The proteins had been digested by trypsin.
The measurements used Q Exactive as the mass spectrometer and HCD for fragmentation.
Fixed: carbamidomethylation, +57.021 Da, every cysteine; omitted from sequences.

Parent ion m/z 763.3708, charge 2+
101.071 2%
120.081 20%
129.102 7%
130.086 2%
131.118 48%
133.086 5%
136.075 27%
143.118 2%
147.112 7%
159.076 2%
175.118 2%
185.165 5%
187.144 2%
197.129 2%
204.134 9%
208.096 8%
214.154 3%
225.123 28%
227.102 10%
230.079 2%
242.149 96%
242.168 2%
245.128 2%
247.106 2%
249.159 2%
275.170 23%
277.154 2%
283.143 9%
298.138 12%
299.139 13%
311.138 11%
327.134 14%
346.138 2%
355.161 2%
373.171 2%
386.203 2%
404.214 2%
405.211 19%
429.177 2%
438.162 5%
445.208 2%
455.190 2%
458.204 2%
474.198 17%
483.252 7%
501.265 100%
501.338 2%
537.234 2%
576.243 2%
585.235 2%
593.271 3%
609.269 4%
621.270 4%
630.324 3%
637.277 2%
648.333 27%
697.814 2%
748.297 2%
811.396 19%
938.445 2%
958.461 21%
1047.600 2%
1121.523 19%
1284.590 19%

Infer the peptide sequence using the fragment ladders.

A precursor at m/z 763.3708 with charge 2+ means a neutral mass of 1524.727 Da.

In the y series, reading runs from the C-terminus and begins at water plus a proton (19.018):
y1 147.112: +128.094 = K
y2 204.134: +57.022 = G
y3 275.170: +71.036 = A
y4 404.214: +129.044 = E
y5 501.265: +97.051 = P
y6 648.333: +147.068 = F
y7 811.396: +163.063 = Y
y8 958.461: +147.065 = F
y9 1121.523: +163.062 = Y
y10 1284.590: +163.067 = Y
Spacing between the final y ion and MH+: 241.14 = a mass that would fit L/I + Q

b series, reading in from the N-terminus, initial value a proton (1.007):
b2 242.149: +241.142 = a mass that would fit L/I + Q
b3 405.211: +163.062 = Y

That gives <gap 241.142>YYFYFPEAGK; these steps do not settle the rest.

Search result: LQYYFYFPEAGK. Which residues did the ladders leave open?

Gap 241.142 -> LQ (241.143)
The peptide's calculated mass is 1524.729 Da.

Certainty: secure
Fragment annotation:
y1 +K: 147.112
y2 +G: 204.134
y3 +A: 275.170
y4 +E: 404.214
y5 +P: 501.265
y6 +F: 648.333
y7 +Y: 811.396
y8 +F: 958.461
y9 +Y: 1121.523
y10 +Y: 1284.590
b2 +LQ: 242.149
b3 +Y: 405.211
y1-H2O: 129.102
y1-NH3: 130.086
y4-H2O: 386.203
y5-H2O: 483.252
y6-H2O: 630.324
b2-NH3: 225.123
a2: 214.154
PE internal: 227.102
FP internal: 245.128
YF-CO internal: 283.143
PEA internal: 298.138
YY-CO internal: 299.139
YF internal: 311.138
YY internal: 327.134
PEAG internal: 355.161
FPEA internal: 445.208
QYY internal: 455.190
FYF internal: 458.204
YYF internal: 474.198
YFPE internal: 537.234
YFYF internal: 621.270
immonium Q: 101.071
immonium F: 120.081
immonium Y: 136.075